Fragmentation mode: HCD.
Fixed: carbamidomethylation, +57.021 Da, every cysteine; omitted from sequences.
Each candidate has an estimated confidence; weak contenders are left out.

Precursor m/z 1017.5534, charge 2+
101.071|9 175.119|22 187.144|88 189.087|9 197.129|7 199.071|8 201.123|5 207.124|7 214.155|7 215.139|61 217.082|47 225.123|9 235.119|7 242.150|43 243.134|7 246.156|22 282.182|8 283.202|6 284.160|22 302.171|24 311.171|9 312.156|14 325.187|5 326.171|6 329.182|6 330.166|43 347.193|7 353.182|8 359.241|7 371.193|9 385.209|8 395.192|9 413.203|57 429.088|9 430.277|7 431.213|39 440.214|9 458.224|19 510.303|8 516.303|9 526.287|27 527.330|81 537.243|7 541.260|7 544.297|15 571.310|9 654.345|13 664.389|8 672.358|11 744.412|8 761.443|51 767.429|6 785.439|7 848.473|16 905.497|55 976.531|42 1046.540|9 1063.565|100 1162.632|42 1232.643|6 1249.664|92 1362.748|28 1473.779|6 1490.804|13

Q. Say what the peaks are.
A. [(1063.565, "y11"), (1249.664, "y13"), (187.144, "a2"), (527.330, "y5"), (215.139, "b2"), (413.203, "b4-H2O"), (905.497, "y9"), (761.443, "y7"), (217.082, "internal SE"), (330.166, "internal ISE"), (242.150, "internal LQ"), (1162.632, "y12"), (976.531, "y10"), (431.213, "b4"), (1362.748, "y14"), (526.287, "b5-H2O"), (302.171, "b3"), (284.160, "b3-H2O"), (175.119, "y1"), (246.156, "y2"), (458.224, "internal SELQ"), (848.473, "y8"), (544.297, "b5"), (312.156, "internal ISE-H2O"), (1490.804, "y15"), (654.345, "b6-H2O"), (672.358, "b6"), (371.193, "internal ELQ"), (225.123, "internal EL-H2O"), (311.171, "internal QLS-H2O"), (1046.540, "y11-NH3"), (189.087, "internal SE-CO"), (101.071, "immonium Q"), (516.303, "a5"), (510.303, "y5-NH3"), (744.412, "y7-NH3"), (282.182, "internal PAI"), (664.389, "y6"), (353.182, "internal ELQ-H2O"), (199.071, "internal SE-H2O"), (235.119, "internal PH"), (785.439, "b7"), (430.277, "y4"), (359.241, "y3"), (197.129, "b2-H2O"), (243.134, "internal EL"), (207.124, "internal PH-CO"), (214.155, "internal LQ-CO"), (329.182, "internal QLS"), (767.429, "b7-H2O"), (1232.643, "y13-NH3"), (1473.779, "y15-NH3"), (201.123, "internal IS")]

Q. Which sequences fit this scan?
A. {"TISELQLSVSAGSPHPAIAR": "near certain, 99%"}